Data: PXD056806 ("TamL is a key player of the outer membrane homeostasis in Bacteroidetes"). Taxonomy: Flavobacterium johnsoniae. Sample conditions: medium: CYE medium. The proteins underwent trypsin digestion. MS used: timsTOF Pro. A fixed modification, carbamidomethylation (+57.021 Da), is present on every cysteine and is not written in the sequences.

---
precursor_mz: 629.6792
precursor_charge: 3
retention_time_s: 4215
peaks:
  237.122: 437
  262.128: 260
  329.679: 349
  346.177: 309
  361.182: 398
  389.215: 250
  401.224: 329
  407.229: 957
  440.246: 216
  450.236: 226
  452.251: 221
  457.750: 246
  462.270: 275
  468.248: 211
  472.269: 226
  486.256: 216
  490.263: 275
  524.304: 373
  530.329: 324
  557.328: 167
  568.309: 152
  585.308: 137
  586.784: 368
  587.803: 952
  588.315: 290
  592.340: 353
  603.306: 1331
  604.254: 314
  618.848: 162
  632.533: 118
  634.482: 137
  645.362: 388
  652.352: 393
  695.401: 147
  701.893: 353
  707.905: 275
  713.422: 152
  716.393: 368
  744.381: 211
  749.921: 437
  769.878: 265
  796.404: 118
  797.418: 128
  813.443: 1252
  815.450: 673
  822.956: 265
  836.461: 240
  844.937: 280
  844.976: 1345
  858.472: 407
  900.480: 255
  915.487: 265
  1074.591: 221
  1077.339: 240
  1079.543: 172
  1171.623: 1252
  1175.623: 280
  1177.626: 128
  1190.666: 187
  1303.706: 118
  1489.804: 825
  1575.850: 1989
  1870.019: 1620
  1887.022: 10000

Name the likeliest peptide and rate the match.
PTISSVKPYTPLELEGR
Posterior probability: 99%
Other contenders: nothing close

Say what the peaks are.
361.182 (y3), 603.306 (y5), 716.393 (y6), 813.443 (y7), 407.229 (y7 2+), 457.750 (y8 2+), 587.803 (y10 2+), 1575.850 (y14), 844.976 (y15 2+), 486.256 (b5), 713.422 (b7), 1074.591 (b10), 1171.623 (b11), 585.308 (y5-H2O), 836.461 (y15-NH3 2+), 468.248 (b5-H2O), 695.401 (b7-H2O), 1887.022 (precursor), 389.215 (int. KPY), 490.263 (int. KPYT)

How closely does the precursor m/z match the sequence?
Expected m/z 629.6789; deviation +0.4 ppm.

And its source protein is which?
cytochrome-c oxidase (BKM63_13610, A0A1J7CJ12), residues 525 to 541; the same sequence is also encoded elsewhere (other genes: 1).

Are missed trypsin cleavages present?
Missed cleavages: none.

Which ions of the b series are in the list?
b5, b7, b10 and b11.